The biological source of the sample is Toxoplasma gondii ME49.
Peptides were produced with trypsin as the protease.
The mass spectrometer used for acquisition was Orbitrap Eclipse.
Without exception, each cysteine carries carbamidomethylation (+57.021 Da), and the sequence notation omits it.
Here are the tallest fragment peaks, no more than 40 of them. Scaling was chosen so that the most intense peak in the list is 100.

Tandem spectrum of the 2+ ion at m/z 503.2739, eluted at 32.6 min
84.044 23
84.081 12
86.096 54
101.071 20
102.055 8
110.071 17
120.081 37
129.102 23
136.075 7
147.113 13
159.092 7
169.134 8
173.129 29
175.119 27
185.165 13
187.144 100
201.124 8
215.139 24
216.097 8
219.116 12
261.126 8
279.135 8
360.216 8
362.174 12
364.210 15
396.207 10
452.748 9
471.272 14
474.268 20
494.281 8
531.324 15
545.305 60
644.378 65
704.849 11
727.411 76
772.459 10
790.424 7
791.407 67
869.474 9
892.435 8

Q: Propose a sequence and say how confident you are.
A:
1. TLM(+15.99)VAAVER, 0.99

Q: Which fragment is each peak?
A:
| m/z | ion |
|---|---|
| 175.119 | y1 |
| 474.268 | y4 |
| 545.305 | y5 |
| 644.378 | y6 |
| 791.407 | y7 |
| 396.207 | y7^2+ |
| 452.748 | y8^2+ |
| 215.139 | b2 |
| 362.174 | b3 |
| 727.411 | y7-CH4SO |
| 364.210 | y7-CH4SO^2+ |
| 187.144 | a2 |
| 471.272 | p-CH4SO^2+ |
| 261.126 | int LM(+15.99) |
| 84.044 | imm(E-H2O) |
| 86.096 | imm(L/I) |
| 102.055 | imm(E) |

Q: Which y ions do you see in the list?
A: y1, y4, y5, y6, y7 and y8.